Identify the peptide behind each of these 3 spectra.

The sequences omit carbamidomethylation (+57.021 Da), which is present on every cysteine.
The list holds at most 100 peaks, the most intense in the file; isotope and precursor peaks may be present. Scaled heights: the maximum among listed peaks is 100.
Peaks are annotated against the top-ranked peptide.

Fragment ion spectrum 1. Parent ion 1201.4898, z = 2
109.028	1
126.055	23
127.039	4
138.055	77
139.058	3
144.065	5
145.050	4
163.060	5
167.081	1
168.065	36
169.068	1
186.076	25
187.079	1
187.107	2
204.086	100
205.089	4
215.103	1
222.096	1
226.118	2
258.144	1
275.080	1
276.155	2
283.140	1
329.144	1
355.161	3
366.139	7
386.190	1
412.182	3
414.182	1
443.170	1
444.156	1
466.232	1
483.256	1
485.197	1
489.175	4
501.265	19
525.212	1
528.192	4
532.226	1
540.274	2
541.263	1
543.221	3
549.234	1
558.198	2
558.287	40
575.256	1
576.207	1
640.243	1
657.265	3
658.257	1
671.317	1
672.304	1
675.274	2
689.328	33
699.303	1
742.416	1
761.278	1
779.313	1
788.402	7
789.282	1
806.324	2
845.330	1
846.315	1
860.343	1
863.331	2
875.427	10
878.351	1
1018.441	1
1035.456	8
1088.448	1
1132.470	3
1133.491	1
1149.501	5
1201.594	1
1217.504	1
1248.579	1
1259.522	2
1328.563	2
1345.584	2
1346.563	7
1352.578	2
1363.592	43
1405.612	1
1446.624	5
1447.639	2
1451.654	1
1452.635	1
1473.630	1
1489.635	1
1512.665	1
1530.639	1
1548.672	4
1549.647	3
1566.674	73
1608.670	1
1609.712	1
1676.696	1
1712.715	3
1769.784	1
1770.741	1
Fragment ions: oxonium HexNAc fragment at 138.055; oxonium HexNAc fragment iso1 at 139.058; oxonium HexNAc fragment at 144.065; oxonium HexNAc-2H2O at 168.065; oxonium HexNAc-2H2O iso1 at 169.068; oxonium HexNAc-H2O at 186.076; oxonium HexNAc-H2O iso1 at 187.079; a2+ at 187.107; oxonium HexNAc at 204.086; oxonium HexNAc iso1 at 205.089; b2+ at 215.103; internal PQ at 226.118; y2-H2O+ at 258.144; internal NC at 275.080; y2+ at 276.155; internal GPQ at 283.140; internal PQE at 355.161; oxonium HexHexNAc at 366.139; y7-NH3++ at 386.190; internal GPQE at 412.182; internal MGPQ at 414.182; y4-H2O+ at 483.256; b4+ at 489.175; y4+ at 501.265; oxonium Hex2HexNAc at 528.192; y5-H2O+ at 540.274; b5-H2O+ at 558.198; y5+ at 558.287; b6-H2O+ at 657.265; y6-H2O+ at 671.317; y6-NH3+ at 672.304; b6+ at 675.274; y6+ at 689.328; y7+ at 788.402; b7-NH3+ at 789.282; b8-NH3+ at 846.315; b8+ at 863.331; y8+ at 875.427; y9+ at 1035.456; y10-NH3+ at 1132.470; y10+ at 1149.501; Y0+ at 1363.592; Y1+ at 1566.674
Candidate sequences:
* DVN(+1038.38)CSVMGPQEK (90%)

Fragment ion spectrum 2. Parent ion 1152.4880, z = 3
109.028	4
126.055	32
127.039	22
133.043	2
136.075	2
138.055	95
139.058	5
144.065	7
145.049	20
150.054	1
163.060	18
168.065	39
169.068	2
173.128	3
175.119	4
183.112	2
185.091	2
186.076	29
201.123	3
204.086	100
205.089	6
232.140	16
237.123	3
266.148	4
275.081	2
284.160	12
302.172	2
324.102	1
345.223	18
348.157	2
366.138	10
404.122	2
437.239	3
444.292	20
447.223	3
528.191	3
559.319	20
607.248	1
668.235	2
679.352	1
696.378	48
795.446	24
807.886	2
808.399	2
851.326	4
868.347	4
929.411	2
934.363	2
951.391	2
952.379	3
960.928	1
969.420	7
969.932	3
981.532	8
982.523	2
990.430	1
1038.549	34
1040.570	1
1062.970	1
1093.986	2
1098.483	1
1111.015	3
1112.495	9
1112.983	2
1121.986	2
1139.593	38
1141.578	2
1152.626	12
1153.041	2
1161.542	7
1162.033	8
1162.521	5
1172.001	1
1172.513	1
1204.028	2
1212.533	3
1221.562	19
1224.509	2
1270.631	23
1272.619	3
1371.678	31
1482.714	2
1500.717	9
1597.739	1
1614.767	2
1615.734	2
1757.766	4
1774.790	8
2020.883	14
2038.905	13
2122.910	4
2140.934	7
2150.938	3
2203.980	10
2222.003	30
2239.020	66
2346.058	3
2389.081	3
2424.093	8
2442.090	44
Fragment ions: C(cam) immonium at 133.043; Y immonium at 136.075; oxonium HexNAc fragment at 138.055; oxonium HexNAc fragment iso1 at 139.058; oxonium HexNAc fragment at 144.065; oxonium HexNAc-2H2O at 168.065; oxonium HexNAc-2H2O iso1 at 169.068; a2+ at 173.128; y1+ at 175.119; b2-H2O+ at 183.112; oxonium HexNAc-H2O at 186.076; b2+ at 201.123; oxonium HexNAc at 204.086; oxonium HexNAc iso1 at 205.089; y2+ at 232.140; internal CN at 275.081; b3-H2O+ at 284.160; b3+ at 302.172; internal YC at 324.102; y3+ at 345.223; oxonium HexHexNAc at 366.138; internal CNE at 404.122; y4+ at 444.292; b4-H2O+ at 447.223; oxonium Hex2HexNAc at 528.191; y5+ at 559.319; b5-H2O+ at 607.248; y6-NH3+ at 679.352; y6+ at 696.378; y7+ at 795.446; y14++ at 807.886; b7-NH3+ at 851.326; b7+ at 868.347; b8-H2O+ at 951.391; b8-NH3+ at 952.379; y16-NH3++ at 960.928; y8+ at 981.532; Y4+++ at 990.430; y9+ at 1038.549; y10+ at 1139.593; Y1++ at 1221.562; y11+ at 1270.631; y12+ at 1371.678; y13-H2O+ at 1482.714; y13+ at 1500.717; y14-NH3+ at 1597.739; y14+ at 1614.767; y15-NH3+ at 1757.766; y15+ at 1774.790; y17-H2O+ at 2020.883; y17+ at 2038.905; y18-NH3+ at 2122.910; Y0+ at 2239.020; Y1+ at 2442.090
Candidate sequences:
* VTTYCN(+1216.42)ETMTGWVHDVLGR (90%)

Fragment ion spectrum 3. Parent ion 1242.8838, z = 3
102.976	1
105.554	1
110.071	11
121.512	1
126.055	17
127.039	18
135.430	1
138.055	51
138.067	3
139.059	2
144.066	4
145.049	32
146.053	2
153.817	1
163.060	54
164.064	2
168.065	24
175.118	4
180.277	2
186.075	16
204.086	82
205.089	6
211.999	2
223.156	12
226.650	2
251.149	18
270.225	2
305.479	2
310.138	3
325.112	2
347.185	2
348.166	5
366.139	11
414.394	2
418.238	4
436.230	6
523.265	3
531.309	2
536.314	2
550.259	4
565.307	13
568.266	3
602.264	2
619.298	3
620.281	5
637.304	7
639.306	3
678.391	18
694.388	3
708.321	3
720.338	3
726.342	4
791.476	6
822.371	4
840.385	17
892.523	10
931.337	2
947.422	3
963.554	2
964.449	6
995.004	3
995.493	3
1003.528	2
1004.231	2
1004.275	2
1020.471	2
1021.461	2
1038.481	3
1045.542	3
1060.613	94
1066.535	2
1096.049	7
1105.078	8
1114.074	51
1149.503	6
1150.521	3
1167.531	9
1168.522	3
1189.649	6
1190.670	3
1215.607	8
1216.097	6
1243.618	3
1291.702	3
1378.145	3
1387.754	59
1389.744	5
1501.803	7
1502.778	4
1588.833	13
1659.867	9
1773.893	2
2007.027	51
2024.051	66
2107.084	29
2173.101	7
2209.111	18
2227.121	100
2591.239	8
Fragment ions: H immonium at 110.071; oxonium HexNAc fragment at 138.055; oxonium HexNAc fragment iso1 at 139.059; oxonium HexNAc fragment at 144.066; oxonium HexNAc-2H2O at 168.065; y1+ at 175.118; oxonium HexNAc-H2O at 186.075; oxonium HexNAc at 204.086; oxonium HexNAc iso1 at 205.089; a2+ at 223.156; b2+ at 251.149; b3-H2O+ at 347.185; b3-NH3+ at 348.166; oxonium HexHexNAc at 366.139; y4+ at 418.238; b4+ at 436.230; b5+ at 523.265; y5+ at 565.307; b6-H2O+ at 619.298; b6-NH3+ at 620.281; b6+ at 637.304; y6+ at 678.391; y13++ at 694.388; y7+ at 791.476; y8+ at 892.523; b9-NH3+ at 947.422; y9+ at 963.554; b9+ at 964.449; y10+ at 1060.613; Y1++ at 1114.074; y11+ at 1189.649; Y2++ at 1215.607; y13+ at 1387.754; y14+ at 1501.803; y15+ at 1588.833; y16+ at 1659.867; y17+ at 1773.893; Y0+ at 2024.051; Y1+ at 2227.121
Candidate sequences:
* HLN(+1702.58)ASNPTEPATIIFTAAR (90%)

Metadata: Proteolysis was carried out with trypsin. Spectra from Orbitrap Fusion Lumos.